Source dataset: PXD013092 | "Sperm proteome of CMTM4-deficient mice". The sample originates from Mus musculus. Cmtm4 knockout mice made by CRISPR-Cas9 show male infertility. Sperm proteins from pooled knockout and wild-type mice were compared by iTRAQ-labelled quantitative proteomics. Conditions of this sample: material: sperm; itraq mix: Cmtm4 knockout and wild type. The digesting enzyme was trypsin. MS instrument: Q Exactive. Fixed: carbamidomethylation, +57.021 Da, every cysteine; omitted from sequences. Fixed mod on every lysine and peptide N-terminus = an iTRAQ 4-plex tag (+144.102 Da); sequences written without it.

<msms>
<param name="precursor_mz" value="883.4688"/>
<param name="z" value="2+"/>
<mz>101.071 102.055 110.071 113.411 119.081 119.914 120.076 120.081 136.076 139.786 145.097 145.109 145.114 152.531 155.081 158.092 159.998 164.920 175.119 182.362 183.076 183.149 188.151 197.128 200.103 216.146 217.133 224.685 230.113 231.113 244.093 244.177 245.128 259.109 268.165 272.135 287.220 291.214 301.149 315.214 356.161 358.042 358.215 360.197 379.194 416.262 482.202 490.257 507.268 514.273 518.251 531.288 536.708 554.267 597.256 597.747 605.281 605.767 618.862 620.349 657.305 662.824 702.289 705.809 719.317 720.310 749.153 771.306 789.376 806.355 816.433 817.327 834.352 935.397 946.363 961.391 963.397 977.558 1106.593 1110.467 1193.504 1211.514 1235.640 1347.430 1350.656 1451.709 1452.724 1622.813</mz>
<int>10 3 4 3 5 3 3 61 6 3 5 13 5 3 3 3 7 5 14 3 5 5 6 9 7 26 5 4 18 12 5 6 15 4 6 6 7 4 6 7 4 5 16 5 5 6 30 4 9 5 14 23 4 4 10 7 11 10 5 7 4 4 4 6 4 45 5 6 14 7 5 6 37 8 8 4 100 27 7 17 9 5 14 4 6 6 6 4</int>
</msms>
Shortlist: {"AVTDEEPFLIFANR": "99%"}
Modifications: only the fixed ones
Share of listed intensity explained: 31%
Cleavages seen: 10 of 13
Protein: Prolow-density lipoprotein receptor-related protein 1 (Lrp1, Q91ZX7)
Protein positions: 3024-3037
Protein's organism: Mus musculus
Precursor neutral mass: 1764.923 Da
Order taken from the database: P7-L9, A12-N13
Explained peaks:
120.081 Imm-F
977.558 y8
216.146 b1
531.288 b4
1235.640 y10
175.119 y1
789.376 b6
145.109 whole tag
507.268 y4
315.214 b2
287.220 a2
620.349 y5
1106.593 y9
188.151 a1
1452.724 y12 M+1
272.135 y2-NH3
1350.656 y11
416.262 b3
1451.709 y12
360.197 y3
158.092 y1-NH3
102.055 Imm-E